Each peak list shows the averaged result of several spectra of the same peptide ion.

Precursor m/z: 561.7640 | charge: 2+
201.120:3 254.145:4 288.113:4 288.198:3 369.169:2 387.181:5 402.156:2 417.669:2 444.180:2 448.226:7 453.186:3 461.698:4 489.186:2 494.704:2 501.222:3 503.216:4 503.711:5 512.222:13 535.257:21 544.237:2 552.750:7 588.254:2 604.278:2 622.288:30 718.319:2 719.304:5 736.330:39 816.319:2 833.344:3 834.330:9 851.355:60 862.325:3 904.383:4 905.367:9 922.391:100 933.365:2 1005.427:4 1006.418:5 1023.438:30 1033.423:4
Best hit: VTADNSSC[Carbamidomethyl]IR [99%]
Elemental formula: C43H75N15O18S | Calculated mass: 1121.5135 Da | Bonds covered: 8 of 9
Peak identities: b2 201.120, b3-H2O 254.145, TAD internal 288.113, y2 288.198, b4-H2O 369.169, b4 387.181, TADN internal 402.156, y7-NH3++ 417.669, y3 448.226, y8-NH3++ 453.186, y8++ 461.698, b5 501.222, y9-H2O++ 503.216, y9-NH3++ 503.711, y9++ 512.222, y4 535.257, parent-H2O++ 552.750, b6 588.254, y5-H2O 604.278, y5 622.288, y6-H2O 718.319, y6-NH3 719.304, y6 736.330, y7-H2O 833.344, y7-NH3 834.330, y7 851.355, y8-H2O 904.383, y8-NH3 905.367, y8 922.391, y9-H2O 1005.427, y9-NH3 1006.418, y9 1023.438

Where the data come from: Species of origin: Zea mays. Fragmentation was carried out by CID.